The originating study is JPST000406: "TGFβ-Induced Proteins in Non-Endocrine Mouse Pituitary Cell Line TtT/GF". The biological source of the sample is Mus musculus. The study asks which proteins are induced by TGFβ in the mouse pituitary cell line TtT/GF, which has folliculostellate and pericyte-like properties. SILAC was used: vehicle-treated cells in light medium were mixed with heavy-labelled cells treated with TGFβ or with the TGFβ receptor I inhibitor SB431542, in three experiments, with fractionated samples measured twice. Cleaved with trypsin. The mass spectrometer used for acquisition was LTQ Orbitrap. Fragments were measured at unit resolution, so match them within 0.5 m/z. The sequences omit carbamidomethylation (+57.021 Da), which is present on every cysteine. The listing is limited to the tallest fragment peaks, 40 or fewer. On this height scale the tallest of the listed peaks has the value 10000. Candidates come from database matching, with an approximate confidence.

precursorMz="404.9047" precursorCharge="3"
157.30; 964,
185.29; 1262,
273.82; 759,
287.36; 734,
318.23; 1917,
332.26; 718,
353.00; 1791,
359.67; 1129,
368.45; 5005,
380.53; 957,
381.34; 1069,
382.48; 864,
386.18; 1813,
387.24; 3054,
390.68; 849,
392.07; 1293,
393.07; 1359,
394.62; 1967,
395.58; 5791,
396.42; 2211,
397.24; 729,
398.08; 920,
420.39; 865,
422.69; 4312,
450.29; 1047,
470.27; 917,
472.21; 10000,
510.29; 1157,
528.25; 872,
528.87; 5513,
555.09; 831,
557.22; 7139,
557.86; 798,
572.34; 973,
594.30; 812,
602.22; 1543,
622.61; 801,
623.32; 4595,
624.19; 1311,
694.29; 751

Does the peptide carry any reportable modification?
Yes. Modification list: a heavy SILAC label on R11.

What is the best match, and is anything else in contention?
VGIVAWHPTAR[Label:13C(6)] - very strong

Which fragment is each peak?
450.29 is y4, 387.24 is y6^2+, 422.69 is y7^2+, 472.21 is y8^2+, 528.87 is y9^2+, 557.22 is y10^2+, 157.30 is b2, 353.00 is y9^3+ or y3

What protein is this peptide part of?
Coronin-1C (Coro1c, Q9WUM4), residues 133 to 143.

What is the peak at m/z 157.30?
Identity of m/z 157.30: b2 - the first 2 residues (VG), charge 1+.

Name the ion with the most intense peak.
The signal at m/z 472.21 corresponds to y8^2+, namely the last 8 residues (VAWHPTAR), charge 2+.

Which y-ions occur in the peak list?
y4, y6, y7, y8, y9 and y10.